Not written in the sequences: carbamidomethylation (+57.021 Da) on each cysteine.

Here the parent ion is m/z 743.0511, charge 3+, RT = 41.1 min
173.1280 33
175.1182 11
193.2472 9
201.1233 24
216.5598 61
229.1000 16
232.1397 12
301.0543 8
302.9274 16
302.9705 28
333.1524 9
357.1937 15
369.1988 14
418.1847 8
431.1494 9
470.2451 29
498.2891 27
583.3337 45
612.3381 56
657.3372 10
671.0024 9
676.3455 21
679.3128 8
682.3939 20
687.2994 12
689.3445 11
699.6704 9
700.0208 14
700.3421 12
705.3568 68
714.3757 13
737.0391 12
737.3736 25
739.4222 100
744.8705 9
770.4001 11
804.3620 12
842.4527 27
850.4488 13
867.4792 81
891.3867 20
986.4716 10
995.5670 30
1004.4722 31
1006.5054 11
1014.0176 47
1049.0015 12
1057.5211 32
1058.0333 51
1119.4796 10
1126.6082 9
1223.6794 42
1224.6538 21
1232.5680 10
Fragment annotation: a2 (173.1280) | y1 (175.1182) | b2 (201.1233) | internal-PM (229.1000) | y2 (232.1397) | internal-QGF (333.1524) | internal-PMK (357.1937) | y3 (369.1988) | y4 (470.2451) | y9++ (498.2891) | y5 (583.3337) | y11++ (612.3381) | y18+++ (657.3372) | y19+++ (676.3455) | y6 (682.3939) | y20+++ (705.3568) | y13++ (714.3757) | p-H2O+++ (737.0391) | p-NH3+++ (737.3736) | y7 (739.4222) | b14++ (744.8705) | y15++ (842.4527) | y8-NH3 (850.4488) | y8 (867.4792) | b10-H2O (986.4716) | y9 (995.5670) | b10 (1004.4722) | y19++ (1014.0176) | y20-NH3++ (1049.0015) | y20++ (1057.5211) | y10 (1126.6082) | y11 (1223.6794) | b12 (1232.5680)
First choice: ISGGNDKQGFPMKQGVLTHGR
Certainty: near certain, 99%
Not ruled out: none found
Monoisotopic mass: 2226.1328 Da; Matched intensity: 72%; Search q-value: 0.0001; Measured neutral mass: 2226.131 Da

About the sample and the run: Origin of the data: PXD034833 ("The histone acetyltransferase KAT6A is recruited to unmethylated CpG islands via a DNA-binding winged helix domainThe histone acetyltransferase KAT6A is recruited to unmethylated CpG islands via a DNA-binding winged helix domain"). The sample was prepared from Homo sapiens. Experimental condition: strain: HEK293; material: cells; extract: FLAG immunoprecipitation. The digest was prepared with trypsin. Recorded with HCD fragmentation (instrument: Q Exactive HF).